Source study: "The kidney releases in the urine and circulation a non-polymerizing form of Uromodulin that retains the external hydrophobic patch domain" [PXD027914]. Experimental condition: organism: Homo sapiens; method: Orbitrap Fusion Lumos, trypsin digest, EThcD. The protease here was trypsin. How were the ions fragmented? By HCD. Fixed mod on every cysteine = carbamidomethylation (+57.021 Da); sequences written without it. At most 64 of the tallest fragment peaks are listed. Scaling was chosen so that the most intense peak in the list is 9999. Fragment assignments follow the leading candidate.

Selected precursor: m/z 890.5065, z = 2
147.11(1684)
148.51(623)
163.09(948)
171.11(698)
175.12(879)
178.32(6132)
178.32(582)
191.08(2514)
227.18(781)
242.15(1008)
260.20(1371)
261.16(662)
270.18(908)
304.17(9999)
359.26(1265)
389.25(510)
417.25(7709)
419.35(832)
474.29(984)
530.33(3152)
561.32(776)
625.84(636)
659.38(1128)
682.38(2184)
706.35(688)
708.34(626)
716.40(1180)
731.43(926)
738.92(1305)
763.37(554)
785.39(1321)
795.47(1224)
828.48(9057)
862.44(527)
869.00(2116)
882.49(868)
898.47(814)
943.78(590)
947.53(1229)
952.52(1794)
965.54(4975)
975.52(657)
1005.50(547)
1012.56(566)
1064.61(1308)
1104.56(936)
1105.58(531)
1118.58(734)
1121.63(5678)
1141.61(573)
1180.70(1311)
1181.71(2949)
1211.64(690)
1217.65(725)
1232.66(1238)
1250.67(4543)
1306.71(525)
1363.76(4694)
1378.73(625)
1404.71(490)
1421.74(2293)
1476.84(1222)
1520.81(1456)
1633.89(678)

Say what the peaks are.
304.17 = b2, 828.48 = y8, 417.25 = b3, 1121.63 = y11, 965.54 = y9, 1363.76 = y13, 1250.67 = y12, 530.33 = b4, 191.08 = b1, 1421.74 = b13, 682.38 = y13(2+), 952.52 = b8, 147.11 = y1, 1520.81 = b14, 260.20 = y2, 1064.61 = y10, 738.92 = y14(2+), 359.26 = y3, 1232.66 = y12-H2O, 947.53 = y9-H2O, 795.47 = y15(2+), 1476.84 = y14, 716.40 = b6, 659.38 = b5, 474.29 = y4, 163.09 = a1, 731.43 = y7, 227.18 = int. LL, 561.32 = y11(2+), 171.11 = int. AV, 1633.89 = b15, 625.84 = y12(2+), 1306.71 = b12, 389.25 = a3

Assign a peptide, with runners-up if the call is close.
(carb)-FLLLEGVHPSAVDVLK
Confidence: high
Also possible: n/a

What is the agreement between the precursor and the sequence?
By calculation the m/z is 890.5038, which means an error of +3.0 ppm.